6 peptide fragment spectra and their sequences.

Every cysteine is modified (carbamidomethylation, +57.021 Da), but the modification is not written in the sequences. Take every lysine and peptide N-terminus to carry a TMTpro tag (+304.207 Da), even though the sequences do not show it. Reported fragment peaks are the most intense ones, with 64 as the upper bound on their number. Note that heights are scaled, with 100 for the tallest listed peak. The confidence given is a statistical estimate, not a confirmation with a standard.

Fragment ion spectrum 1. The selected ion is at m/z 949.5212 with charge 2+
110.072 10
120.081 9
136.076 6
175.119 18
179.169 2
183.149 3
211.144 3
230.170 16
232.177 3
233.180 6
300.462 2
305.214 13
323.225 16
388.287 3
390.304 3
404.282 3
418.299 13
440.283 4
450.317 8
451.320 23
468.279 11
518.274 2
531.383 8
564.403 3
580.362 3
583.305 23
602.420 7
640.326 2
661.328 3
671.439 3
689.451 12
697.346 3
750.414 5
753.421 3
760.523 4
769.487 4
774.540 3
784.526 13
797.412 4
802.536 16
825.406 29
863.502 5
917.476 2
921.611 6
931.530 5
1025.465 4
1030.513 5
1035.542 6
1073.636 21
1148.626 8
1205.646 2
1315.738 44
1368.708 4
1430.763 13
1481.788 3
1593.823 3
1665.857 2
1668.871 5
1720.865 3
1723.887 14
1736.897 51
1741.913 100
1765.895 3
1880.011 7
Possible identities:
1. YDGGQPILGYILER (high, 99%)
Chemical formula: C81[13C]7H137N19[15N]2O25
Bonds covered: 11 of 13
Source protein: Myosin-binding protein C, cardiac-type (LOC103059827, A0A9F2QZM3)
Position in protein: 109-122
Species: Python bivittatus
Observed mass: 1897.028 Da
Order not fixed by the main ion series: P6-I7, L12-E13
Annotated peaks: imm(Y) = 136.076 | y1 = 175.119 | cleaved tag = 305.214 | a1 = 440.283 | b1 = 468.279 | b2 = 583.305 | b3 = 640.326 | b4 = 697.346 | y6 = 750.414 | a5 = 797.412 | b5 = 825.406 | y7 = 863.502 | b7 = 1035.542 | y9 = 1073.636 | b8 = 1148.626 | b9 = 1205.646 | y12 = 1315.738 | b10 = 1368.708 | y13 = 1430.763 | b11 = 1481.788

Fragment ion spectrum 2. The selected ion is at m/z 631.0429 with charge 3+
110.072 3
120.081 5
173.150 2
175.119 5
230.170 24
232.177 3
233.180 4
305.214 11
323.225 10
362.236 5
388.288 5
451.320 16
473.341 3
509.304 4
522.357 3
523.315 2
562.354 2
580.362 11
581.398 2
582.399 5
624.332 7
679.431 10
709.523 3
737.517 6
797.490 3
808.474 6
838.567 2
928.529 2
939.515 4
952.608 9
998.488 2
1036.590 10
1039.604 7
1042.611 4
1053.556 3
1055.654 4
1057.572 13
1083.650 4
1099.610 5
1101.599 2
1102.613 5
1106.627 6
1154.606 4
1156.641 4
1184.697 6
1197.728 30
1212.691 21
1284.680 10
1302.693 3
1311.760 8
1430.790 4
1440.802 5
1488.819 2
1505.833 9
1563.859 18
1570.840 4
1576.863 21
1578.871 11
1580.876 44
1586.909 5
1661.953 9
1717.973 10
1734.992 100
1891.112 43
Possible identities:
1. KTNMEVEK (high, 99%)
Chemical formula: C64[13C]21H146N14[15N]6O24S
Bonds covered: 7 of 7
Source protein: Titin (TTN, A0A9F5I8Y1)
Position in protein: 22189-22196
Species: Python bivittatus
Observed mass: 1890.107 Da
Order not fixed by the main ion series: none
Annotated peaks: cleaved tag = 305.214 | y1 = 451.320 | y2-H2O = 562.354 | y2 = 580.362 | y3 = 679.431 | a1 = 709.523 | b1 = 737.517 | y4 = 808.474 | b2 = 838.567 | y5 = 939.515 | b3 = 952.608 | y6 = 1053.556 | a4 = 1055.654 | b4 = 1083.650 | y7 = 1154.606 | a5 = 1184.697 | b5 = 1212.691 | b6 = 1311.760 | b7 = 1440.802 | parent = 1891.112

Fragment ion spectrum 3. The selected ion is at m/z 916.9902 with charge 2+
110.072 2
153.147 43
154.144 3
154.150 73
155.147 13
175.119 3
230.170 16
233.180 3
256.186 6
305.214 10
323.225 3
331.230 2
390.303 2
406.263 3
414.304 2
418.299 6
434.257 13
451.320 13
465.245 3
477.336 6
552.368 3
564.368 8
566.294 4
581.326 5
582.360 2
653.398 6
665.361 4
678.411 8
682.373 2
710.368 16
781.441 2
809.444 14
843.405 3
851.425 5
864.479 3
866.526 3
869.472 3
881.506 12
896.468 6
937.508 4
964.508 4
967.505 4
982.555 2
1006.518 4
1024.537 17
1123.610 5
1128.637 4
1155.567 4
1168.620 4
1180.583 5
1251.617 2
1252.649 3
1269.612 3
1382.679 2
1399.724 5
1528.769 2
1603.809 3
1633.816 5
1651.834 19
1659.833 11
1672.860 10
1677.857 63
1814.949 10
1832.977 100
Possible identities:
1. CTVGEITDAMK (fairly high, 90%)
Chemical formula: C65[13C]14H135N15[15N]4O25S2
Bonds covered: 8 of 10
Source protein: Methylmalonyl-CoA mutase, mitochondrial (MUT, A0A9F2R2I6)
Position in protein: 558-568
Species: Python bivittatus
Observed mass: 1831.966 Da
Order not fixed by the main ion series: G4-E5, T7-D8
Annotated peaks: cleaved tag = 305.214 | y1 = 451.320 | b1 = 465.245 | b2 = 566.294 | y2 = 582.360 | y3 = 653.398 | b3 = 665.361 | b5 = 851.425 | y5 = 869.472 | b6 = 964.508 | y6 = 982.555 | y8 = 1168.620 | b8 = 1180.583 | b9 = 1251.617 | parent = 1832.977

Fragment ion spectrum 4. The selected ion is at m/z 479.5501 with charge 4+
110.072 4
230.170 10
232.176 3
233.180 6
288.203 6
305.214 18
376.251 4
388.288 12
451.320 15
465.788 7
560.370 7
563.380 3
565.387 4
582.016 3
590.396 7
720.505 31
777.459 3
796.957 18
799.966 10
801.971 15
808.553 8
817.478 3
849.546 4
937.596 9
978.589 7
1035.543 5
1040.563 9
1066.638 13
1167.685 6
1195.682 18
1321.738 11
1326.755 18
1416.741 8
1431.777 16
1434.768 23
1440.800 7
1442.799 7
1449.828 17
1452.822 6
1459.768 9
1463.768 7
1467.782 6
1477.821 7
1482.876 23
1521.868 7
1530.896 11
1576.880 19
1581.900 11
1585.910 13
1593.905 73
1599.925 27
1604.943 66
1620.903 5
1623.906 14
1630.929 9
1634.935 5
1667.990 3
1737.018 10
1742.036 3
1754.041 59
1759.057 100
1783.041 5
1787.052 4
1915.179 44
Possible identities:
1. AKEEELRK (fairly high, 90%)
Chemical formula: C66[13C]21H150N16[15N]6O24
Bonds covered: 6 of 7
Observed mass: 1914.171 Da
Order not fixed by the main ion series: L6-R7
Annotated peaks: cleaved tag = 305.214 | b1 = 376.251 | y1 = 451.320 | y2-NH3 = 590.396 | y3 = 720.505 | b2 = 808.553 | y4 = 849.546 | b3 = 937.596 | y5 = 978.589 | b4 = 1066.638 | a5 = 1167.685 | b5 = 1195.682 | parent = 1915.179

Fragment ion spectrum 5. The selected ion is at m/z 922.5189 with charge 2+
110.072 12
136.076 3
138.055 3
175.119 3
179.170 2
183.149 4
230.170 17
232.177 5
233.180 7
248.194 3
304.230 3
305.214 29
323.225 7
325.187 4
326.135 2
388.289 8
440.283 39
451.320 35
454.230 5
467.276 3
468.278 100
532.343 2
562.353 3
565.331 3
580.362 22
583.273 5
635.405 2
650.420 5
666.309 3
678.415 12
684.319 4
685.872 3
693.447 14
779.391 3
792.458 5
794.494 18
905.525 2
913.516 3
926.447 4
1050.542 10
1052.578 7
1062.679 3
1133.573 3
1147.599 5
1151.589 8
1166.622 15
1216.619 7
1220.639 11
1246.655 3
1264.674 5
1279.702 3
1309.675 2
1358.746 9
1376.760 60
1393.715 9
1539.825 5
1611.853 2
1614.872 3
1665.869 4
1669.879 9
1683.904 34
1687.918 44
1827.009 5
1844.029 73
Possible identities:
1. YPINEETLEK (high, 99%)
Chemical formula: C71[13C]14H136N14[15N]4O26
Bonds covered: 8 of 9
Observed mass: 1843.023 Da
Order not fixed by the main ion series: none
Annotated peaks: imm(Y) = 136.076 | cleaved tag = 305.214 | internal-PIN = 325.187 | a1 = 440.283 | y1 = 451.320 | internal-PINE = 454.230 | b1 = 468.278 | y2-H2O = 562.353 | b2 = 565.331 | y2 = 580.362 | internal-PINEE = 583.273 | a3 = 650.420 | b3 = 678.415 | internal-PINEET = 684.319 | y3 = 693.447 | b4 = 792.458 | y4 = 794.494 | y5-H2O = 905.525 | parent-H2O++ = 913.516 | b6 = 1050.542 | y6 = 1052.578 | b7-H2O = 1133.573 | b7 = 1151.589 | y7 = 1166.622 | b8-H2O = 1246.655 | b8 = 1264.674 | y8 = 1279.702 | y9-H2O = 1358.746 | y9 = 1376.760 | b9 = 1393.715 | parent = 1844.029

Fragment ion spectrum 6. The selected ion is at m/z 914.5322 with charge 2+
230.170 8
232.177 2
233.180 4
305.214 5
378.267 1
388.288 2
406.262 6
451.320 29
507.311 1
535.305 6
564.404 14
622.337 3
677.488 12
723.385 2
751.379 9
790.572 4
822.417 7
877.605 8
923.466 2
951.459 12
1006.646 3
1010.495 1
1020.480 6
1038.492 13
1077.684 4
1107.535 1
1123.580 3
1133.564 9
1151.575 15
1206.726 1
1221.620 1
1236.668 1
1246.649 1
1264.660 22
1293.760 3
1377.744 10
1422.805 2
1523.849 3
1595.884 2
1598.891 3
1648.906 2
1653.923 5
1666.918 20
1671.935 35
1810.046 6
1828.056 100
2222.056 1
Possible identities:
1. TESEAESLLIK (high, 99%)
Chemical formula: C68[13C]14H140N14[15N]4O27
Bonds covered: 10 of 10
Source protein: Bcl-2-like protein 13 (BCL2L13, A0A9F2WJW5)
Position in protein: 304-314
Species: Python bivittatus
Observed mass: 1827.050 Da
Order not fixed by the main ion series: none
Annotated peaks: cleaved tag = 305.214 | a1 = 378.267 | b1 = 406.262 | y1 = 451.320 | a2 = 507.311 | b2 = 535.305 | y2 = 564.404 | b3 = 622.337 | y3 = 677.488 | a4 = 723.385 | b4 = 751.379 | y4 = 790.572 | b5 = 822.417 | y5 = 877.605 | a6 = 923.466 | b6 = 951.459 | y6 = 1006.646 | a7 = 1010.495 | b7-H2O = 1020.480 | b7 = 1038.492 | y7 = 1077.684 | a8 = 1123.580 | b8-H2O = 1133.564 | b8 = 1151.575 | y8 = 1206.726 | a9 = 1236.668 | b9-H2O = 1246.649 | b9 = 1264.660 | y9 = 1293.760 | b10 = 1377.744 | y10 = 1422.805 | parent = 1828.056

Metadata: Organism: Python bivittatus. enzyme=trypsin. The instrument used was Q Exactive HF-X. Where isotope peaks gave a fragment's charge, it was converted to its singly charged m/z.